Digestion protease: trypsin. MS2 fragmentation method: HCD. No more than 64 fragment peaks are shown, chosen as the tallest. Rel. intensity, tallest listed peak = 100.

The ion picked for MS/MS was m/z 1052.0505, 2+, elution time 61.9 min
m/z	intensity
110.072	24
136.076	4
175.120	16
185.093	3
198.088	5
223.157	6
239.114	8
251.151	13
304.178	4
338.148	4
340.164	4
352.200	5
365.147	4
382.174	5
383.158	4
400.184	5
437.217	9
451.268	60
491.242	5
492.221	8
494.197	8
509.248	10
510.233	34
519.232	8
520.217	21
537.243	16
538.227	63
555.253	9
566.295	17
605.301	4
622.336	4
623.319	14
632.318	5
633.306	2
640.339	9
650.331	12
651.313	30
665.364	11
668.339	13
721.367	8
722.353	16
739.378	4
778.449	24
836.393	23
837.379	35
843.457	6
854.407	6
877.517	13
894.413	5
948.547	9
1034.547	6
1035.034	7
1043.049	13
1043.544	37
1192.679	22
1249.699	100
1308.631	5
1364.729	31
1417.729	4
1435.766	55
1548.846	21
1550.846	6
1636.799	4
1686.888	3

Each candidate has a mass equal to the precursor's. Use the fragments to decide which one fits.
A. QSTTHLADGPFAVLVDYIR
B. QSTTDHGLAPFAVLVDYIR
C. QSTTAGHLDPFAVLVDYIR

Choice A (QSTTHLADGPFAVLVDYIR).

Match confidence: secure
Matched peaks:
mz,ion
1249.699,y11
538.227,b5-NH3
451.268,y3
1435.766,y13
1043.544,precursor-NH3²⁺
837.379,b8-NH3
1364.729,y12
651.313,b6-NH3
110.072,imm H
778.449,y6
836.393,b8-H2O
1192.679,y10
1548.846,y14
566.295,y4
175.120,y1
722.353,b7-NH3
537.243,b5-H2O
1043.049,precursor-H2O²⁺
251.151,int HL
668.339,b6
877.517,y7
650.331,b6-H2O
665.364,y5
640.339,a6
948.547,y8
437.217,int HLAD
555.253,b5
721.367,b7-H2O
239.114,int TH
223.157,int HL-CO
854.407,b8
843.457,y15²⁺
352.200,int THL
1308.631,b13-NH3
400.184,b4-H2O
198.088,b2-H2O
739.378,b7
340.164,int TTH
136.076,imm Y